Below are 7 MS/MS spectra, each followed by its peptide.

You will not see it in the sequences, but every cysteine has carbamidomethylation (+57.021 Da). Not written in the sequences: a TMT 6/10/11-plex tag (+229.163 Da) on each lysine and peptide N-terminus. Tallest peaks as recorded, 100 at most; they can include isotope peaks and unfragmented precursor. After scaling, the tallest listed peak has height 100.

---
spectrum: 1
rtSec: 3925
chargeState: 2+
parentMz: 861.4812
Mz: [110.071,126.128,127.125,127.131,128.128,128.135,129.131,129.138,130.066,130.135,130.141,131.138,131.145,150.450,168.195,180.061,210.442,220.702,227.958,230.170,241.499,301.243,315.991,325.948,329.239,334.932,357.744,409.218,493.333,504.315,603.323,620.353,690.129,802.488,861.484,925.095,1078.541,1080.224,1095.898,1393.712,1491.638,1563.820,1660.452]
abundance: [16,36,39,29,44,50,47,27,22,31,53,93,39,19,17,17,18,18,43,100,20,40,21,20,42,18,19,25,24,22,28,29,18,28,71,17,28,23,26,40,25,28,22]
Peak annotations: 126.128 (reporter) | 127.125 (reporter) | 127.131 (reporter) | 128.128 (reporter) | 128.135 (reporter) | 129.131 (reporter) | 129.138 (reporter) | 130.135 (reporter) | 130.141 (reporter) | 131.138 (reporter) | 131.145 (reporter) | 230.170 (tag ion) | 301.243 (a1) | 329.239 (b1) | 409.218 (y4-NH3) | 603.323 (y6-NH3) | 620.353 (y6) | 802.488 (b6) | 861.484 (parent^2) | 1078.541 (y10) | 1393.712 (y13)
Proposed sequence: VLTTSAWNPPPGPR
Confidence: probable, 90%
Calculated monoisotopic mass: 1720.9463 Da
Precursor mass error: +0.9 ppm
Share of listed intensity explained: 66%
Bonds covered: 4 of 13
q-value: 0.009
Source protein: Protein clueless (clu, A1ZAB5)
Stretches of unproven order: L2-T4, S5-A6, W7-N8, P9-R14

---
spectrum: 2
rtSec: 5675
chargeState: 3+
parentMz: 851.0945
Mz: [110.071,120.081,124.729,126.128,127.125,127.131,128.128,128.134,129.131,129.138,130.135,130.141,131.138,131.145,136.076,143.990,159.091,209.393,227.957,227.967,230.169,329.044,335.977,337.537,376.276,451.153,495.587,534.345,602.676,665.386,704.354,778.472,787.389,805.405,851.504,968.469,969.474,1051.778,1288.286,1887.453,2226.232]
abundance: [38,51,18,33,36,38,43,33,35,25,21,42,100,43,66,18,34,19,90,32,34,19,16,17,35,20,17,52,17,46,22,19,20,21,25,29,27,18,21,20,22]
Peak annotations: 126.128 (reporter) | 127.125 (reporter) | 127.131 (reporter) | 128.128 (reporter) | 128.134 (reporter) | 129.131 (reporter) | 129.138 (reporter) | 130.135 (reporter) | 130.141 (reporter) | 131.138 (reporter) | 131.145 (reporter) | 136.076 (imm(Y)) | 159.091 (imm(W)) | 230.169 (tag ion) | 376.276 (y1) | 534.345 (y3) | 665.386 (y4) | 704.354 (b4) | 778.472 (y5) | 787.389 (b5-H2O) | 805.405 (b5) | 968.469 (b6) | 969.474 (b6 M+1)
Proposed sequence: NSWSTYWGNDGYILMSAK
Confidence: probable, 90%
Calculated monoisotopic mass: 2550.2619 Da
Precursor mass error: -0.1 ppm
Share of listed intensity explained: 64%
Bonds covered: 7 of 17
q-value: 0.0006
Source protein: 26-29kD-proteinase (CtsK1, Q9V3U6)
Stretches of unproven order: N1-S4, W7-I13, S16-A17

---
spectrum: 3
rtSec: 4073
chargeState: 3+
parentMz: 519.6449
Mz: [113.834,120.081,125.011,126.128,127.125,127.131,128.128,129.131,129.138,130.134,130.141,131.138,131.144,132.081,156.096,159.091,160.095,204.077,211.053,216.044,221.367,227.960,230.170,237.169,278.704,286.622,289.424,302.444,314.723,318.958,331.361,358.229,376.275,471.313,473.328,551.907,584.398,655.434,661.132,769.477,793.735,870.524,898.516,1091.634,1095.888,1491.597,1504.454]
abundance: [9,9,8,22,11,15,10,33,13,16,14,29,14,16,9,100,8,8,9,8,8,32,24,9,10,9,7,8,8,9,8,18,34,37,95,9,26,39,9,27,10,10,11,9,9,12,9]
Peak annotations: 126.128 (reporter) | 127.125 (reporter) | 127.131 (reporter) | 128.128 (reporter) | 129.131 (reporter) | 129.138 (reporter) | 130.134 (reporter) | 130.141 (reporter) | 131.138 (reporter) | 131.144 (reporter) | 159.091 (imm(W)) | 160.095 (imm(W) M+1) | 230.170 (tag ion) | 237.169 (y2^2) | 358.229 (b1) | 376.275 (y1) | 471.313 (b2) | 473.328 (y2) | 584.398 (b3) | 655.434 (b4) | 769.477 (b5) | 870.524 (a6) | 898.516 (b6)
Proposed sequence: QLIANEWPK
Confidence: confident, 99%
Calculated monoisotopic mass: 1555.9128 Da
Precursor mass error: +0.0 ppm
Share of listed intensity explained: 72%
Bonds covered: 8 of 8
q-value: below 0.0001
Source protein: Protein purity of essence (poe, Q9VLT5)
Stretches of unproven order: none

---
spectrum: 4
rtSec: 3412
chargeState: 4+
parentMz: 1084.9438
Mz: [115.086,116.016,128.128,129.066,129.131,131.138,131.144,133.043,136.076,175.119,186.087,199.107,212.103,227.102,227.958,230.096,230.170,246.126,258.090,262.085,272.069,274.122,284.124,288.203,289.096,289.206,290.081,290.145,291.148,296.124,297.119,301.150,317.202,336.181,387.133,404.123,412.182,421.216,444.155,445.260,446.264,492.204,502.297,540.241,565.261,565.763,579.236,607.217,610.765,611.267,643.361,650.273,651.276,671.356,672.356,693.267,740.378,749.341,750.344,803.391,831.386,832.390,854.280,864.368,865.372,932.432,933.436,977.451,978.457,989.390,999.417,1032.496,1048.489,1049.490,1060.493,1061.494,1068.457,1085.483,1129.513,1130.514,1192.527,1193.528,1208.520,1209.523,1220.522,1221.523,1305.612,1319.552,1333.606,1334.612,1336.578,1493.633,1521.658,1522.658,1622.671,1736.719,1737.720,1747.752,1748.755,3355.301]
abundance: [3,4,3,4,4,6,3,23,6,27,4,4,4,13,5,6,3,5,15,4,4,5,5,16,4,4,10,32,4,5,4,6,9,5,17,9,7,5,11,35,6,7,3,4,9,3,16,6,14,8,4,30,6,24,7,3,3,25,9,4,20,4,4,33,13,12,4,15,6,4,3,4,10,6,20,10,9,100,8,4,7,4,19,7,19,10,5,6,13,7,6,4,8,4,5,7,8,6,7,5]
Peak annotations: 128.128 (reporter) | 129.131 (reporter) | 131.138 (reporter) | 131.144 (reporter) | 133.043 (imm(C(cam))) | 136.076 (imm(Y)) | 175.119 (y1) | 186.087 (internal GQ) | 199.107 (internal PE-CO) | 212.103 (internal NP) | 227.102 (internal PE) | 230.096 (internal PC-CO) | 230.170 (tag ion) | 246.126 (internal CI-CO) | 258.090 (internal PC) | 262.085 (internal CT) | 272.069 (internal EC-H2O) | 274.122 (internal CI) | 284.124 (internal PEG) | 289.096 (internal QC) | 290.081 (internal EC) | 290.145 (y2) | 291.148 (y2 M+1) | 317.202 (b1) | 387.133 (internal PEC) | 404.123 (internal CEN) | 412.182 (internal PEGQ) | 444.155 (internal PCEG) | 445.260 (b2) | 446.264 (b2 M+1) | 492.204 (y4) | 540.241 (internal PEGQQ) | 579.236 (y5) | 607.217 (internal PCEGY) | 643.361 (a4) | 650.273 (y6) | 651.276 (y6 M+1) | 671.356 (b4) | 672.356 (b4 M+1) | 749.341 (y7) | 750.344 (y7 M+1) | 803.391 (a5) | 831.386 (b5) | 832.390 (b5 M+1) | 864.368 (y8) | 865.372 (y8 M+1) | 932.432 (b6) | 933.436 (b6 M+1) | 977.451 (y9) | 978.457 (y9 M+1) | 989.390 (y18-NH3^2) | 1032.496 (a7) | 1048.489 (y10) | 1049.490 (y10 M+1) | 1060.493 (b7) | 1061.494 (b7 M+1) | 1192.527 (a8) | 1193.528 (a8 M+1) | 1208.520 (y11) | 1209.523 (y11 M+1) | 1220.522 (b8) | 1221.523 (b8 M+1) | 1305.612 (a9) | 1319.552 (y12-NH3) | 1333.606 (b9) | 1334.612 (b9 M+1) | 1336.578 (y12) | 1493.633 (b10) | 1521.658 (y14) | 1522.658 (y14 M+1) | 1622.671 (b11) | 1736.719 (b12) | 1737.720 (b12 M+1) | 1747.752 (y16) | 1748.755 (y16 M+1)
Proposed sequence: SQPECTQCICENPCEGYSCPEGQQCAIDVASSDDR
Confidence: confident, 99%
Calculated monoisotopic mass: 4335.7380 Da
Precursor mass error: +1.9 ppm
Share of listed intensity explained: 76%
Bonds covered: 24 of 34
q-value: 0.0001
Stretches of unproven order: P3-E4, P13-C19, P20-E21, G22-Q23, S32-D33

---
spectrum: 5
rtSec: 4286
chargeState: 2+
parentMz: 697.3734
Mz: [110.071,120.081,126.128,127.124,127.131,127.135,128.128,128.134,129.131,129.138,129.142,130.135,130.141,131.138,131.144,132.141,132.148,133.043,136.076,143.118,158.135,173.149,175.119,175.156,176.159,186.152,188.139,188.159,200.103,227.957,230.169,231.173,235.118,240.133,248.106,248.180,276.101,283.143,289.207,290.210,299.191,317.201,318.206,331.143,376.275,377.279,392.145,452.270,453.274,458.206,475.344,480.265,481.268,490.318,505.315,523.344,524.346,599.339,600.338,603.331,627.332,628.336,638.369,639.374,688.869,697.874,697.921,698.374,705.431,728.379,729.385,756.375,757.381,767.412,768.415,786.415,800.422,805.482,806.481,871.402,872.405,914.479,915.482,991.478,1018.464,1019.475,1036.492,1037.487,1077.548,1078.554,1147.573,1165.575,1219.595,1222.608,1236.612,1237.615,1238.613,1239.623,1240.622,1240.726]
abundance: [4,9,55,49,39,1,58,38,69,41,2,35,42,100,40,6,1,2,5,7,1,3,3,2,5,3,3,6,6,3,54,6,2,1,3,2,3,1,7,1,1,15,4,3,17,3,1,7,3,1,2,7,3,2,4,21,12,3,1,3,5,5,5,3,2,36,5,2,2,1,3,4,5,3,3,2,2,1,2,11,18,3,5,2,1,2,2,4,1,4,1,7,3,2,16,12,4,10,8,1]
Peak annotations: 120.081 (imm(F)) | 126.128 (reporter) | 127.124 (reporter) | 127.131 (reporter) | 127.135 (reporter) | 128.128 (reporter) | 128.134 (reporter) | 129.131 (reporter) | 129.138 (reporter) | 129.142 (reporter) | 130.135 (reporter) | 130.141 (reporter) | 131.138 (reporter) | 131.144 (reporter) | 132.141 (reporter M+1) | 132.148 (reporter M+1) | 136.076 (imm(Y)) | 230.169 (tag ion) | 231.173 (tag ion M+1) | 289.207 (a1) | 290.210 (a1 M+1) | 317.201 (b1) | 318.206 (b1 M+1) | 376.275 (y1) | 377.279 (y1 M+1) | 392.145 (internal FED) | 452.270 (a2) | 453.274 (a2 M+1) | 480.265 (b2) | 481.268 (b2 M+1) | 523.344 (y2) | 524.346 (y2 M+1) | 599.339 (a3) | 600.338 (a3 M+1) | 627.332 (b3) | 638.369 (y3) | 639.374 (y3 M+1) | 728.379 (a4) | 756.375 (b4) | 767.412 (y4) | 871.402 (b5) | 914.479 (y5) | 1018.464 (b6) | 1077.548 (y6)
Proposed sequence: SYFEDFK
Confidence: confident, 99%
Calculated monoisotopic mass: 1392.7331 Da
Precursor mass error: -0.6 ppm
Share of listed intensity explained: 76%
Bonds covered: 6 of 6
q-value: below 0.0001
Source protein: Equilibrative nucleoside transporter 2, isoform A (Ent2, Q9VMB6)
Stretches of unproven order: none

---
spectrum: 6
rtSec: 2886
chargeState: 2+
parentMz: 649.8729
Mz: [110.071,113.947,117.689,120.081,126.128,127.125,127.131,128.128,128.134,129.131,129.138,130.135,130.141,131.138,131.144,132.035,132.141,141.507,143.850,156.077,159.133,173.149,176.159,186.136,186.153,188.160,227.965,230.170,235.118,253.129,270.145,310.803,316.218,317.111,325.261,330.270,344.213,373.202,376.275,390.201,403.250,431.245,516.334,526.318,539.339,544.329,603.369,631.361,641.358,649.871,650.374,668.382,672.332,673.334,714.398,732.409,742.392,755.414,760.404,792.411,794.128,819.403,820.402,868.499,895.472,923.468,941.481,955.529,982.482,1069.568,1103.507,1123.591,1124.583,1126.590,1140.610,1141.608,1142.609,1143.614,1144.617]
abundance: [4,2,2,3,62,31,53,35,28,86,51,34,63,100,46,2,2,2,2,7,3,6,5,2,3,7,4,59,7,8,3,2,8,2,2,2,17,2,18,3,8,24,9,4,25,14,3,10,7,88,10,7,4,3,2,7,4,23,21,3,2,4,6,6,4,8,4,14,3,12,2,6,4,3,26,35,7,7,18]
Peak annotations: 126.128 (reporter) | 127.125 (reporter) | 127.131 (reporter) | 128.128 (reporter) | 128.134 (reporter) | 129.131 (reporter) | 129.138 (reporter) | 130.135 (reporter) | 130.141 (reporter) | 131.138 (reporter) | 131.144 (reporter) | 132.141 (reporter M+1) | 230.170 (tag ion) | 316.218 (a1) | 344.213 (b1) | 376.275 (y1) | 403.250 (a2) | 431.245 (b2) | 516.334 (a3) | 526.318 (b3-H2O) | 539.339 (y2) | 544.329 (b3) | 603.369 (a4) | 631.361 (b4) | 641.358 (parent-NH3^2) | 649.871 (parent^2) | 650.374 (y3-H2O) | 668.382 (y3) | 732.409 (a5) | 742.392 (b5-H2O) | 755.414 (y4) | 760.404 (b5) | 868.499 (y5) | 895.472 (a6) | 923.468 (b6) | 955.529 (y6)
Proposed sequence: NSISEYK
Confidence: confident, 99%
Calculated monoisotopic mass: 1297.7284 Da
Precursor mass error: +2.2 ppm
Share of listed intensity explained: 81%
Bonds covered: 6 of 6
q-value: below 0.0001
Source protein: Rough deal protein (rod, O96695)
Stretches of unproven order: none

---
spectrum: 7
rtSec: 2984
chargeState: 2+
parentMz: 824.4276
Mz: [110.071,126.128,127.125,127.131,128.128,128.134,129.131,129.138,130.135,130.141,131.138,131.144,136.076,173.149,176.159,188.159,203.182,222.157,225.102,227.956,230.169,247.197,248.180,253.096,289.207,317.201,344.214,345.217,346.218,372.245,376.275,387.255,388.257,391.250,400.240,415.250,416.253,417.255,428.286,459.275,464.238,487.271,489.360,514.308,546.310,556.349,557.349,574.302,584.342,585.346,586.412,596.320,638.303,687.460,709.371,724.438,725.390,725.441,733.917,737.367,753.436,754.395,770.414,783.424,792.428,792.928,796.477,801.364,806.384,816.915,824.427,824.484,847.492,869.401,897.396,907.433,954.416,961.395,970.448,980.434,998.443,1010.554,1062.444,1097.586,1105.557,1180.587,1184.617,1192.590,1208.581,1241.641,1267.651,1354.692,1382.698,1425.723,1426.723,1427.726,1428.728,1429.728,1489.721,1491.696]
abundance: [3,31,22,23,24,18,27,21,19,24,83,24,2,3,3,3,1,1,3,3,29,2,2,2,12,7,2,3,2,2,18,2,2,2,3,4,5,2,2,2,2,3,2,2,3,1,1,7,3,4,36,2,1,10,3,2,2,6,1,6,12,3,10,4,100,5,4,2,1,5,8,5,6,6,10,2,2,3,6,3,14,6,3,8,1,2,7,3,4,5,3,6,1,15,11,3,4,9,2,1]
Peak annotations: 126.128 (reporter) | 127.125 (reporter) | 127.131 (reporter) | 128.128 (reporter) | 128.134 (reporter) | 129.131 (reporter) | 129.138 (reporter) | 130.135 (reporter) | 130.141 (reporter) | 131.138 (reporter) | 131.144 (reporter) | 136.076 (imm(Y)) | 230.169 (tag ion) | 289.207 (a1) | 317.201 (b1) | 376.275 (y1) | 400.240 (b2-CH4SO) | 464.238 (b2) | 487.271 (b3-CH4SO) | 489.360 (y2) | 574.302 (b4-CH4SO) | 586.412 (y3) | 638.303 (b4) | 687.460 (y4) | 737.367 (b5-CH4SO) | 792.428 (parent-CH4SO^2) | 792.928 (parent-CH4SO^2 M+1) | 801.364 (b5) | 824.427 (parent^2) | 847.492 (y5) | 897.396 (b6-CH4SO) | 961.395 (b6) | 998.443 (b7-CH4SO) | 1010.554 (y6) | 1062.444 (b7) | 1097.586 (y7) | 1184.617 (y8) | 1208.581 (b9-CH4SO) | 1267.651 (y9-CH4SO)
Proposed sequence: SM[Oxidation]SSYCTPLK
Confidence: confident, 99%
Calculated monoisotopic mass: 1646.8414 Da
Precursor mass error: -0.4 ppm
Share of listed intensity explained: 75%
Bonds covered: 9 of 9
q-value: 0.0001
Source protein: Calcium-transporting ATPase sarcoplasmic/endoplasmic reticulum type (SERCA, P22700)
Stretches of unproven order: none

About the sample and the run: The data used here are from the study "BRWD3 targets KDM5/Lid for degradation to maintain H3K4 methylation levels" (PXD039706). Material from Drosophila melanogaster was analysed. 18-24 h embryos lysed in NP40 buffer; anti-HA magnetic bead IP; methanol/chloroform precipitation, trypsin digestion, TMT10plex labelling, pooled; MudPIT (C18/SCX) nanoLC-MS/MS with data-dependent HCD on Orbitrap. Recorded for this sample: material: embryos; time: 18-24 h after egg laying; extract: anti-HA immunoprecipitation; mixed conditions: BRWD3-HA IP and Oregon-R control IP, 3 replicates each. The peptides result from digestion with trypsin. Acquisition details: instrument Orbitrap Fusion, fragmentation HCD.